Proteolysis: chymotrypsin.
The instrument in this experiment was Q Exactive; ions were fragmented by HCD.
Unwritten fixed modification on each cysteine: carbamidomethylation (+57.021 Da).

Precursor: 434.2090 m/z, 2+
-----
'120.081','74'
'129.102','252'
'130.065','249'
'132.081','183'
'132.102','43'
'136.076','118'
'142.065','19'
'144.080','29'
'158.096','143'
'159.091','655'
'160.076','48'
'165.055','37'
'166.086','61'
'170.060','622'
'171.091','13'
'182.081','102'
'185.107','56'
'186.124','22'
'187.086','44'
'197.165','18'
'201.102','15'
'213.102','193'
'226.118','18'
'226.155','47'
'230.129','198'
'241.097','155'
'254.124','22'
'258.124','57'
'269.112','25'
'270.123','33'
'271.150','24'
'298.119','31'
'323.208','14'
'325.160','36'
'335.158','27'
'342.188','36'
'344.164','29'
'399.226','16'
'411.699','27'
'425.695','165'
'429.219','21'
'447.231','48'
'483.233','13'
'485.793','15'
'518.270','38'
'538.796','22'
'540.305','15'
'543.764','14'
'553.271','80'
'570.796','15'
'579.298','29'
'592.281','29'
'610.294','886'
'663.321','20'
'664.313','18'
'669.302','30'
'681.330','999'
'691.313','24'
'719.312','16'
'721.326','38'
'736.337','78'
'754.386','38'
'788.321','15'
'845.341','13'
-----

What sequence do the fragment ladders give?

For the precursor at m/z 434.2090 in charge state 2+, the neutral mass is 866.403 Da.

The y ladder begins at 19.018 (water plus a proton) and is read from the C-terminus:
y1 182.081: +163.063 = Y
y2 269.112: +87.031 = S
y(n) 553.271: +284.159 = a mass that would fit Q + R
y(n) 610.294: +57.023 = G
y(n) 681.330: +71.036 = A
Between the last y ion and the whole peptide (MH+): 186.08 = W

The steps fix WAG<284.159>SY, where a mass stands for residues that they leave open.

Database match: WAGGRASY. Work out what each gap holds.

GRA accounts for the 284.159 gap (calc. 284.160).
Total: 866.404 Da calculated, 866.403 Da from the precursor.

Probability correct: 0.99
Ions assigned: [(182.081, "y1+"), (269.112, "y2+"), (553.271, "y5+"), (610.294, "y6+"), (681.330, "y7+"), (258.124, "b2+"), (592.281, "y6-H2O+"), (663.321, "y7-H2O+"), (335.158, "b7-NH3++"), (230.129, "a2+"), (425.695, "parent-NH3++"), (271.150, "internal GGR"), (342.188, "internal AGGR"), (136.076, "Y immonium"), (159.091, "W immonium")]